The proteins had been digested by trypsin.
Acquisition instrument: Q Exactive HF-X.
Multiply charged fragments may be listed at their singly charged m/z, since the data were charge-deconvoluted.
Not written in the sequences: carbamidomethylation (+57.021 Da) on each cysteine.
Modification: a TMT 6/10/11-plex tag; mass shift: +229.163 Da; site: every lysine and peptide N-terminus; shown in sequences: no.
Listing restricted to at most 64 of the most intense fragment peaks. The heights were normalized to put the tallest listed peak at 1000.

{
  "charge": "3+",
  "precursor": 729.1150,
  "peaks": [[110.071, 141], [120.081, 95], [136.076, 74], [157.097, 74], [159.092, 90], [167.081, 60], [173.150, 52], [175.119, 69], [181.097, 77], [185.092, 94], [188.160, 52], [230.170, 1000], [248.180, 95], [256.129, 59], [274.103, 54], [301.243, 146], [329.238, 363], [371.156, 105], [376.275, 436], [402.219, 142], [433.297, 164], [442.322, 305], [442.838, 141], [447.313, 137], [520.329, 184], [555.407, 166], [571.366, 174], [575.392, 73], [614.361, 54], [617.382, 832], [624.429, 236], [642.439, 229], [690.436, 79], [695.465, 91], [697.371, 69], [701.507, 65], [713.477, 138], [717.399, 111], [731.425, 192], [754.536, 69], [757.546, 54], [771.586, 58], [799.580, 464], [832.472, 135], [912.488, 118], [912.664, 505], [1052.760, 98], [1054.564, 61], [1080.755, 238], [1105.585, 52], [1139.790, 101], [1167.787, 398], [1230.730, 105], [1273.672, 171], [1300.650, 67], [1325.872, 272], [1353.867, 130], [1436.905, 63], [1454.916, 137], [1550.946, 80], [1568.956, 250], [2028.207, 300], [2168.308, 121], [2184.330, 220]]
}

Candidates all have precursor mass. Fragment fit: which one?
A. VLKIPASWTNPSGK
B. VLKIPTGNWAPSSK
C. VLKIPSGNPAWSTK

A fits best. For the b and y ions, the match counts are 17 for A, 7 for B and 6 for C.

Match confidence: near certain, 99%
Peak identities:
376.275 → y1
433.297 → y2
520.329 → y3
617.382 → y4
731.425 → y5
832.472 → y6
1105.585 → y8
1273.672 → y10
329.238 → b1
442.322 → b2
799.580 → b3
912.664 → b4
1080.755 → b6
1167.787 → b7
1353.867 → b8
1454.916 → b9
1568.956 → b10
575.392 → b7-H2O(2+)
1436.905 → b9-H2O
1550.946 → b10-H2O
301.243 → a1
771.586 → a3
1052.760 → a6
1139.790 → a7
1325.872 → a8
157.097 → int(PS-CO)
167.081 → int(PS-H2O)
185.092 → int(PS)
256.129 → int(PAS)
159.092 → Imm-W
230.170 → whole tag